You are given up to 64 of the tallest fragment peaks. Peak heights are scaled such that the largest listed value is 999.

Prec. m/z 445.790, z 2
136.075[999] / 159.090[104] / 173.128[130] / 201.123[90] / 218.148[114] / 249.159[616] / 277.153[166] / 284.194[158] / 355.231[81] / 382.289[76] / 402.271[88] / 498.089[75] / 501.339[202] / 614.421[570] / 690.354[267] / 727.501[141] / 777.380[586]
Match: YLLVALAK
Confidence: 99%
Elemental formula: C44H75N9O10
Theoretical neutral mass: 889.5637 Da
Explained intensity: 72%
Backbone bonds with an ion: 5 of 7
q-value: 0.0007
From protein: Condensin complex subunit 1 (dpy-28, Q9U2M1)
Position in protein: 1337-1344
Residues the ladder does not order: A5-L6, A7-K8
Annotation: 136.075 Y immonium | 249.159 a_2 | 614.421 y_6 | 501.339 y_5 | 277.153 b_2 | 284.194 internal-LVA | 727.501 y_7 | 218.148 y_2 | 201.123 y_2-NH3 | 402.271 y_4 | 355.231 internal-VALA

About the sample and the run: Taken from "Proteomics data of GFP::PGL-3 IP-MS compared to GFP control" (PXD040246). The sample was obtained from Caenorhabditis elegans. Enzyme: trypsin. Note that the data were acquired on Orbitrap Exploris 480 with HCD fragmentation.